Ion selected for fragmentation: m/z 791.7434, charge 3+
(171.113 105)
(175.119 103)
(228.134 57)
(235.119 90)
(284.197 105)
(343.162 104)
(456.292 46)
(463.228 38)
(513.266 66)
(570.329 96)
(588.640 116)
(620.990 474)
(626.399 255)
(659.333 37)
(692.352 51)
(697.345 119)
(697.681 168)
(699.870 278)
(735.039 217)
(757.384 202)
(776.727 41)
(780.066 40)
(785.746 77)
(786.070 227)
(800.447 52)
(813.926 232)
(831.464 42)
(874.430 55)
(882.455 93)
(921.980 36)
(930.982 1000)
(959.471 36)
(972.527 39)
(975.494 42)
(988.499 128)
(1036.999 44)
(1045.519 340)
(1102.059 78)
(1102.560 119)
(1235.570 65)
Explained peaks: 175.119 (y1 +R), 456.292 (y4 +PLA), 626.399 (y6 +GL), 570.329 (y10^2), 699.870 (y13^2 +GSD), 757.384 (y14^2 +D), 813.926 (y15^2 +L), 882.455 (y16^2 +H), 930.982 (y17^2 +P), 988.499 (y18^2 +D), 1045.519 (y19^2 +N), 697.345 (y19^3), 1102.059 (y20^2 +I), 735.039 (y20^3), 171.113 (b2 +GL), 284.197 (b3 +I), 513.266 (b5 +ND), 975.494 (b9), 959.471 (b18^2), 921.980 (y17-H2O^2), 1036.999 (y19-NH3^2), 785.746 (p-H2O^3), 786.070 (p-NH3^3), 228.134 (internal IN), 235.119 (internal PH), 343.162 (internal IND), 463.228 (internal DPHL), 697.681 (y19^3+i), 1102.560 (y20^2+i)
Proposed peptide: GLINDPHLDGSDRIEDGLPLAR
How sure: 0.99
Formula: C101H165N31O35 | Share of listed intensity explained: 82% | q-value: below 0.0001 | Residues the ladder does not order: G1-L2, G10-D12, R13-D16, G17-L18, P19-A21

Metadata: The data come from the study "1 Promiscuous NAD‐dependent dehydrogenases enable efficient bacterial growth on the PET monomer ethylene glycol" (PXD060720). The sample was obtained from Paracoccus denitrificans SD1. The peptides come from proteins digested with trypsin. The peptide ions were fragmented by HCD; the mass spectrometer was Orbitrap Exploris 480.